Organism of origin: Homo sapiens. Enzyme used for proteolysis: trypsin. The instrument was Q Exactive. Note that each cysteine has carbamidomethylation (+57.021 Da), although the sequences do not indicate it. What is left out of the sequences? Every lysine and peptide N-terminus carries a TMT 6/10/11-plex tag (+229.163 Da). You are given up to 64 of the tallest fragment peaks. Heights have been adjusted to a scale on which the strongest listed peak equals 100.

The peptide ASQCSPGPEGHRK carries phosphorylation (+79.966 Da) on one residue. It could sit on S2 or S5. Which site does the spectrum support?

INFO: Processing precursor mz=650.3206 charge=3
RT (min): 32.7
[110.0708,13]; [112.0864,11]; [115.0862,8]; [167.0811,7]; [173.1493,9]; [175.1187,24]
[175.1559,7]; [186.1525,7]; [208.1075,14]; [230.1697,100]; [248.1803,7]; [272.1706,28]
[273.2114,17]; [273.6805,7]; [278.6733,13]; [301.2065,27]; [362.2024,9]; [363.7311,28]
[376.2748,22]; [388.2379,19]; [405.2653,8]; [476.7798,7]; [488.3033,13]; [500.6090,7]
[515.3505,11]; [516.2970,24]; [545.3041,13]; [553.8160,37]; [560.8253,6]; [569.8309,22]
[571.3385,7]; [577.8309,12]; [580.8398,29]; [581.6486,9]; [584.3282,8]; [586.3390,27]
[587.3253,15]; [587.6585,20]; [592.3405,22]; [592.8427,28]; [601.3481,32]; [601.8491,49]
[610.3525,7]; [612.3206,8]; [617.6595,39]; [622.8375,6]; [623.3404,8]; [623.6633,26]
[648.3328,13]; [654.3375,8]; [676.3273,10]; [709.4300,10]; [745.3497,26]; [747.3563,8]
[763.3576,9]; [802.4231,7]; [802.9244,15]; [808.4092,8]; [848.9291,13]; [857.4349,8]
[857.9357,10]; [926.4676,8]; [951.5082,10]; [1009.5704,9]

Localized to S5: ASQCS(ph)PGPEGHRK. A modification at S5 accounts for b2 at 388.2379, b3 at 516.2970 and b4 at 676.3273, whereas one at S2 does not.

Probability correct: 0.99
Ions assigned:
m/z 230.1697: intact tag
m/z 617.6595: prec-H3PO4^3
m/z 553.8160: y8^2
m/z 363.7311: y4^2
m/z 301.2065: b1
m/z 745.3497: b5-H3PO4
m/z 516.2970: b3
m/z 376.2748: y1
m/z 388.2379: b2
m/z 273.2114: a1
m/z 110.0708: Imm-H
m/z 488.3033: a3
m/z 648.3328: a4
m/z 545.3041: y8-NH3^2
m/z 515.3505: y2-NH3
m/z 112.0864: Imm-R-NH3
m/z 676.3273: b4
m/z 709.4300: y4-NH3
m/z 1009.5704: y7
m/z 476.7798: y6^2